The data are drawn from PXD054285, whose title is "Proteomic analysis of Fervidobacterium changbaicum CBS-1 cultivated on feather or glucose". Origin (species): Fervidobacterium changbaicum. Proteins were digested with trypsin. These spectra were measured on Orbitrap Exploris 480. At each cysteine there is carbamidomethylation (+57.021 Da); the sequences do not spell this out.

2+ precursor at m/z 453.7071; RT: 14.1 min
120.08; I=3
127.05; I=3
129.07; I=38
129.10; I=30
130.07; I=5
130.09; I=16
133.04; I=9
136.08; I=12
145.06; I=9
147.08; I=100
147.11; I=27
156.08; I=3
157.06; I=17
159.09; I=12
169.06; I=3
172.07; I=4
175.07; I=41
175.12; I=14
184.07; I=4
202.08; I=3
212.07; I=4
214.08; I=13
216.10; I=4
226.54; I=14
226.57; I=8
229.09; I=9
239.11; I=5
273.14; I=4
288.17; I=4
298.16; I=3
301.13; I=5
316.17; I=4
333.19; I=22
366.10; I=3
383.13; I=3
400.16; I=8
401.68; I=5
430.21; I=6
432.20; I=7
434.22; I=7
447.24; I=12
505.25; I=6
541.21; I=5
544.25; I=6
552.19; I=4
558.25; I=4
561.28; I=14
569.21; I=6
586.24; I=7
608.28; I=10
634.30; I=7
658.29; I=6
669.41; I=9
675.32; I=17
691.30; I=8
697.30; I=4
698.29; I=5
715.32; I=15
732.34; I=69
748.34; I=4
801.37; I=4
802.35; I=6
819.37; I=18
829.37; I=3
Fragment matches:
y1 147.11
y2 333.19
y3 447.24
y4 561.28
y5 675.32
y6 732.34
y7 819.37
b2 175.07
y1-H2O 129.10
y1-NH3 130.09
y2-NH3 316.17
y3-NH3 430.21
y4-NH3 544.25
y5-NH3 658.29
y6-NH3 715.32
y7-H2O 801.37
y7-NH3 802.35
y7-NH3 2+ 401.68
b2-H2O 157.06
b3-H2O 214.08
a2 147.08
int. SG-H2O 127.05
int. SG 145.06
int. GN 172.07
int. NN 229.09
int. NW-CO 273.14
int. NW 301.13
int. GNNN 400.16
immonium W 159.09
Suggested sequence: SSGNNNWK
Confidence: high
Mods: none; Calculated monoisotopic mass: 905.3991 Da; Cleavages seen: 7 of 7; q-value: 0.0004; Organism: Fervidobacterium changbaicum; Observed mass: 905.400 Da; Order not shown by the fragments: none